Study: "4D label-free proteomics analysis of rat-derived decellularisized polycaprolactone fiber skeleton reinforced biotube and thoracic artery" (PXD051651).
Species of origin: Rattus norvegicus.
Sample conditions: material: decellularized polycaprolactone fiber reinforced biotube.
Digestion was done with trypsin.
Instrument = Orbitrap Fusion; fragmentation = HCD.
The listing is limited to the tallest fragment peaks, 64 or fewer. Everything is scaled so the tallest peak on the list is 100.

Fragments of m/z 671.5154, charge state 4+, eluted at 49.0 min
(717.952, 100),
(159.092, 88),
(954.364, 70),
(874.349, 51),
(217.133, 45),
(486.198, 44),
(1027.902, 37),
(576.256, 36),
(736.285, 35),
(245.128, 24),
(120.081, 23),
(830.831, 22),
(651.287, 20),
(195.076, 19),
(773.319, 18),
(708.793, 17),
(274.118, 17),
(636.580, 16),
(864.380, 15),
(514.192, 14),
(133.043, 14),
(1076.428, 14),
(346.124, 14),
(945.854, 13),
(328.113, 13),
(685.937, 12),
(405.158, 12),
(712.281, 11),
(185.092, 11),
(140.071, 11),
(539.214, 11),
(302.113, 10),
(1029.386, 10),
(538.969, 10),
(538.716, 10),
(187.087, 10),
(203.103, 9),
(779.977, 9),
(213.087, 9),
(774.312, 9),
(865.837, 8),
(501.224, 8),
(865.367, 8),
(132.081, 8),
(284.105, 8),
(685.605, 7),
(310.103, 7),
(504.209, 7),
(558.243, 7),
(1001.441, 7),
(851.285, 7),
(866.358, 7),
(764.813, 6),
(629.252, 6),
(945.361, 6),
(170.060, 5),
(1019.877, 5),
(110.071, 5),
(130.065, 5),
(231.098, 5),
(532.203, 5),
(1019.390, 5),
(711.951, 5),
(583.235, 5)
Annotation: 110.07 -> imm(H), 120.08 -> imm(F), 133.04 -> imm(C(cam)), 159.09 -> imm(W), 185.09 -> PS internal, 203.10 -> a2, 213.09 -> b2-H2O, 217.13 -> PF-CO internal, 231.10 -> b2, 245.13 -> PF internal, 274.12 -> DW-CO internal, 302.11 -> DW internal, 328.11 -> b3-H2O, 346.12 -> b3, 405.16 -> PFC(+57.02) internal, 501.22 -> y8^2, 504.21 -> a4, 514.19 -> b4-H2O, 532.20 -> b4, 558.24 -> y9^2, 576.26 -> y5, 583.24 -> y14^3, 629.25 -> b5, 636.58 -> y15^3, 651.29 -> y10^2, 685.61 -> y16^3, 685.94 -> y16^3+i, 708.79 -> y11^2, 717.95 -> y17^3, 736.29 -> y6, 764.81 -> y12-NH3^2, 773.32 -> y12^2, 779.98 -> y18^3, 830.83 -> y13^2, 864.38 -> y7, 865.84 -> y14-NH3^2, 874.35 -> y14^2, 945.36 -> y15-H2O^2, 945.85 -> y15-NH3^2, 954.36 -> y15^2, 1001.44 -> y8, 1019.39 -> y16-NH3^2, 1027.90 -> y16^2, 1076.43 -> y17^2
Shortlist: {"ETDWPFC(+57.02)SDEDWNHKC(+57.02)PSGC(+57.02)R": "99%"}
Modified residues: carbamidomethylation on C7, carbamidomethylation on C16 and carbamidomethylation on C20
Calculated mass: 2682.0322 Da
Precursor mass error: +0.1 ppm
Explained intensity: 81%
Bond coverage: 15 of 20
Protein match: Fibrinogen alpha chain (Fga, P06399)
Position in protein: 50-70
Observed mass: 2682.032 Da
Residues whose order the peaks leave open: E1-T2, P17-R21